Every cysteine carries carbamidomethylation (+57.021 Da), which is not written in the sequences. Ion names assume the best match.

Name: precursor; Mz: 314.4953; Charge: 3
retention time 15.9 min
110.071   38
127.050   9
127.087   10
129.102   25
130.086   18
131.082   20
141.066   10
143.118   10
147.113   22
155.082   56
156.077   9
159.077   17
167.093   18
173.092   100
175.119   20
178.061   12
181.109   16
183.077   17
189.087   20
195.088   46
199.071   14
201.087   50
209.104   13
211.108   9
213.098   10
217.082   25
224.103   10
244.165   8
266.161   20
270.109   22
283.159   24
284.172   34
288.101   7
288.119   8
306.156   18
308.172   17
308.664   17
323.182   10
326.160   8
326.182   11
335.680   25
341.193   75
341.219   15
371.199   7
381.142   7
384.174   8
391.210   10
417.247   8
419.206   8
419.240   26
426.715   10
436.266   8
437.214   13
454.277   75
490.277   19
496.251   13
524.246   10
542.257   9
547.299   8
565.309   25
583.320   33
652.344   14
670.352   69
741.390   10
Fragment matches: 147.113 (y1) | 284.172 (y2) | 341.193 (y3) | 454.277 (y4) | 583.320 (y5) | 670.352 (y6) | 335.680 (y6²⁺) | 741.390 (y7) | 371.199 (y7²⁺) | 201.087 (b2) | 129.102 (y1-H2O) | 130.086 (y1-NH3) | 266.161 (y2-H2O) | 323.182 (y3-H2O) | 436.266 (y4-H2O) | 652.344 (y6-H2O) | 426.715 (y8-H2O²⁺) | 183.077 (b2-H2O) | 173.092 (a2) | 131.082 (internal AS-CO) | 141.066 (internal AS-H2O) | 159.077 (internal AS) | 167.093 (internal GH-CO) | 189.087 (internal SQ[+0.9840]-CO) | 195.088 (internal GH) | 199.071 (internal SQ[+0.9840]-H2O) | 217.082 (internal SQ[+0.9840]) | 270.109 (internal EAS-H2O) | 288.119 (internal EAS) | 308.172 (internal LGH) | 437.214 (internal Q[+0.9840]LGH) | 110.071 (imm(H))
Leading candidate: AEASQ[+0.9840]LGHK
Estimated confidence: firm, 99%
PTMs: deamidation on Q5 | Molecular formula: C39H64N12O15 | Precursor error: +2.8 ppm | Matched intensity: 67% | Bond coverage: 7 of 8 | Observed mass: 940.464 Da | Residues whose order the peaks leave open: A1-E2

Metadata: The specimen is from Homo sapiens. Protease used: trypsin. Fragmentation by HCD.